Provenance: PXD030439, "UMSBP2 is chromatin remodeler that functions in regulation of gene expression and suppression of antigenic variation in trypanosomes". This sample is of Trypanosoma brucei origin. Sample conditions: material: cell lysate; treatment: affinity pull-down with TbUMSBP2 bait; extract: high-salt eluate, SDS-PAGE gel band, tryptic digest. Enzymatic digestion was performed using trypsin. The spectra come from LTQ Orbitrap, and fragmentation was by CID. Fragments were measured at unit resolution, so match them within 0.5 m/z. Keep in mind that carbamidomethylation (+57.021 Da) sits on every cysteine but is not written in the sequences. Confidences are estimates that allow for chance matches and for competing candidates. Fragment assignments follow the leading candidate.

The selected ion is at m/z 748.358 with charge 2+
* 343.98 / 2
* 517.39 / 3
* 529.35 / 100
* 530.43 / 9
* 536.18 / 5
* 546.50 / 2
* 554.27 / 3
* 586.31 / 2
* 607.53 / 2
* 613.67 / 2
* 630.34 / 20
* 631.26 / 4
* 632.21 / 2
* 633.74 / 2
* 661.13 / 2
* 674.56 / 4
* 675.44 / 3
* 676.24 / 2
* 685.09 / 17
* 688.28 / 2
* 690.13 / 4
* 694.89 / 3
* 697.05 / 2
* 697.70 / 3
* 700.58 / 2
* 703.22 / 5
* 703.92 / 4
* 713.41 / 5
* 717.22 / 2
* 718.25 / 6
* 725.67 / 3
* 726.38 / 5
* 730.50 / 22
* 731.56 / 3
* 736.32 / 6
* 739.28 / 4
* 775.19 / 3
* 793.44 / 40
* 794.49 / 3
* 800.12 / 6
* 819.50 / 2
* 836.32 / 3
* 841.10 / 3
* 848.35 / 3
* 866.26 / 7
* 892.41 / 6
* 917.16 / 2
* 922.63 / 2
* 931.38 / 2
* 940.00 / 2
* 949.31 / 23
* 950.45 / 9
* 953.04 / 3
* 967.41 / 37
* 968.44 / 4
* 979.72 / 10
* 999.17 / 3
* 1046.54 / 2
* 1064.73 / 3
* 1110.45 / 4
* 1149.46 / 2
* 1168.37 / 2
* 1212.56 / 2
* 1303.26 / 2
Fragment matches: y4 at 529.35, y5 at 630.34, y6 at 793.44, y7 at 892.41, y8 at 979.72, y9 at 1110.45, b6 at 517.39, b8 at 703.22, b9 at 866.26, b10 at 967.41, y10-H2O at 1149.46, b7-H2O at 586.31, b9-H2O at 848.35, b10-H2O at 949.31, b11-H2O at 1046.54, y4 iso1 at 530.43, y5 iso1 at 631.26, y6 iso1 at 794.49, b10-H2O iso1 at 950.45, b10 iso1 at 968.44
Proposed sequence: AGISGMSVYTPPCR
Probability: 99%
Elemental formula: C63H102N18O20S2; Backbone bonds with an ion: 6 of 13; Observed mass: 1494.701 Da; Specificity: one end was not made by the enzyme; Order taken from the database: A1-G5, P11-R14